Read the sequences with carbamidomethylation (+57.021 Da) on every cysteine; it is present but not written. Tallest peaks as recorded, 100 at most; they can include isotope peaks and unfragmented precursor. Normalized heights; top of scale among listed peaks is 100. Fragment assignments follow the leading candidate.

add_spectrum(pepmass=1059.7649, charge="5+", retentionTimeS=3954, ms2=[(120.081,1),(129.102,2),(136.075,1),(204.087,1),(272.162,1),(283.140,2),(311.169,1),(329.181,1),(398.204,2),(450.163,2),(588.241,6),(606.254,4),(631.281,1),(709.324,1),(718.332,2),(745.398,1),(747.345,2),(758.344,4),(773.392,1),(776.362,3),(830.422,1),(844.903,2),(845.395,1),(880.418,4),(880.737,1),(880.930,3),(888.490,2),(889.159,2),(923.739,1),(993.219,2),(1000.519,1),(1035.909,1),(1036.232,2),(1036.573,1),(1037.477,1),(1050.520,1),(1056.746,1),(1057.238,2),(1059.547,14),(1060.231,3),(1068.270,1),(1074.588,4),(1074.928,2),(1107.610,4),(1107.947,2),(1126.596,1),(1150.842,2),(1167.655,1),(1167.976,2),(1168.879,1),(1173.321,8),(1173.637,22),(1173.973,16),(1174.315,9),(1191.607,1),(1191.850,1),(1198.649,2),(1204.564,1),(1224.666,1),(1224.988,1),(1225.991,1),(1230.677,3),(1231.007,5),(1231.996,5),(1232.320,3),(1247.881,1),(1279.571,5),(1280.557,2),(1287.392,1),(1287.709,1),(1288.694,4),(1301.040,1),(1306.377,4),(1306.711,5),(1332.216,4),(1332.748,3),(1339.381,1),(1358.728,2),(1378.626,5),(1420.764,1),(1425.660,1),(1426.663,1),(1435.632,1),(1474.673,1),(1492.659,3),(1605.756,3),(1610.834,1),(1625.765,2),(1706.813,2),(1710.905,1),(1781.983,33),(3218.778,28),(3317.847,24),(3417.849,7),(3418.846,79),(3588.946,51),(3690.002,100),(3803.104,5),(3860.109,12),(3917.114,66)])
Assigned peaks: -
Top hit: unassigned
Neutral mass: 5293.788 Da

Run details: The sample originates from Mus musculus. Protein cleavage by trypsin. Acquired on Q Exactive.